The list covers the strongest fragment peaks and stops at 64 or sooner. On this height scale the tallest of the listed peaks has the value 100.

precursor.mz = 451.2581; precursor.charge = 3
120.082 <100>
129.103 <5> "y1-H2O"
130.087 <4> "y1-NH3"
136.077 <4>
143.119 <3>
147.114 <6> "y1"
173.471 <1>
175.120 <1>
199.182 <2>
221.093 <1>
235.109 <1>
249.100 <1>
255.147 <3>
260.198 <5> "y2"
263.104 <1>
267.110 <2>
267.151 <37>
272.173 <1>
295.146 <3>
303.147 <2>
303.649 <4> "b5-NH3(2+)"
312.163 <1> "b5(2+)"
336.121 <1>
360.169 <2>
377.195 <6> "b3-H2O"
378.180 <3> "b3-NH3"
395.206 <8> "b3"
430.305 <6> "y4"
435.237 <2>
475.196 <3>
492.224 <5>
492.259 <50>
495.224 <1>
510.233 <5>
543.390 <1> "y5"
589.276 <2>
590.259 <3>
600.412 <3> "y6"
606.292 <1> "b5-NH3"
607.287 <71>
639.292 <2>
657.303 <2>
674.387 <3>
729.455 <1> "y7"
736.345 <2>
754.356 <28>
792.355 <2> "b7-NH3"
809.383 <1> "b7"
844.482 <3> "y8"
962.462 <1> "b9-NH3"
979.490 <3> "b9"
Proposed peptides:
* KEHIDEGLGILK (good)
Mods: none
Calculated mass: 1350.7507 Da
Intensity explained: 16%
Backbone bonds with an ion: 9 of 11
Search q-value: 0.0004
Species: Kuenenia stuttgartiensis
Observed mass: 1350.752 Da
Residues whose order the peaks leave open: K1-H3

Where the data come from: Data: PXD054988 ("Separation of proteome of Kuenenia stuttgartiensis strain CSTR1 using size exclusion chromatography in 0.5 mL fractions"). Source species: Candidatus Kuenenia stuttgartensis. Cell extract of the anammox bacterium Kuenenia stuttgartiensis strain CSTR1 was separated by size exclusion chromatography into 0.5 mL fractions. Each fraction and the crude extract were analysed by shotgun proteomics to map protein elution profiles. Sample details: run type: fraction series; strain: CSTR1; material: cell extract; extract: size exclusion fraction F18 (0.5 mL); fraction: F18. Proteolysis: trypsin. The spectra come from Orbitrap Fusion, and fragmentation was by HCD.